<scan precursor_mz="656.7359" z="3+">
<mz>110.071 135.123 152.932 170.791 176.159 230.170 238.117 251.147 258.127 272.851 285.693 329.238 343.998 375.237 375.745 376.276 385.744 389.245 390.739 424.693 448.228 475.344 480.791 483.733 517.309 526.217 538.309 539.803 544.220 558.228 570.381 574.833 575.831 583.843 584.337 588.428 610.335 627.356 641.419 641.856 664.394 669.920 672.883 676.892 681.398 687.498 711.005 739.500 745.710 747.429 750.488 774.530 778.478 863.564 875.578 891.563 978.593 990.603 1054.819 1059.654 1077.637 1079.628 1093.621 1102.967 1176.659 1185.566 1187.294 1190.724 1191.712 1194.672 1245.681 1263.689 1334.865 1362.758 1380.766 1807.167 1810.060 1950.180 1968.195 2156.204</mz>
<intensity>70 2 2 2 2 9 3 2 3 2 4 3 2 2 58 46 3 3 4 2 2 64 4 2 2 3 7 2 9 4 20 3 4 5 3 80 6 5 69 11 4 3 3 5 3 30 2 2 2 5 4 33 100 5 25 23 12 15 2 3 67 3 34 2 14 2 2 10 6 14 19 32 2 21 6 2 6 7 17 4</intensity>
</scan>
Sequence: (tmt)-VLQAHISDTSVIVK(tmt)
Certainty: 0.99
Formula: C83[13C]8H156N20[15N]2O25
Calculated mass: 1967.1821 Da
From protein: Keratin, type II cuticular Hb5 (Krt85, Q9Z2T6)
Protein positions: 266-279
Protein's organism: Mus musculus
Neutral mass: 1967.186 Da
Stretches of unproven order: L2-Q3
Fragment assignments: 110.07 H immonium, 230.17 intact tag, 329.24 b1, 376.28 y1, 475.34 y2, 480.79 b7-H2O(2+), 538.31 b8-H2O(2+), 570.38 b3, 588.43 y3, 641.42 b4, 664.39 y10(2+), 687.50 y4, 747.43 b12(2+), 750.49 a5, 774.53 y5, 778.48 b5, 863.56 a6, 875.58 y6, 891.56 b6, 978.59 b7, 990.60 y7, 1077.64 y8, 1093.62 b8, 1176.66 b9-H2O, 1190.72 y9, 1194.67 b9, 1263.69 b10-H2O, 1362.76 b11-H2O, 1380.77 b11, 1968.20 precursor

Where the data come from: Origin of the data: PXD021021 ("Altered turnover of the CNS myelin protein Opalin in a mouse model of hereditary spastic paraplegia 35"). The sample analysed here came from Mus musculus. Recorded for this sample: material: brain myelin; mixed conditions: wild type and FA2H knockout at 6, 13 and 17 months. enzyme=trypsin. The spectra were recorded on LTQ Orbitrap Velos. Charge deconvolution was applied to those fragments whose charge was readable.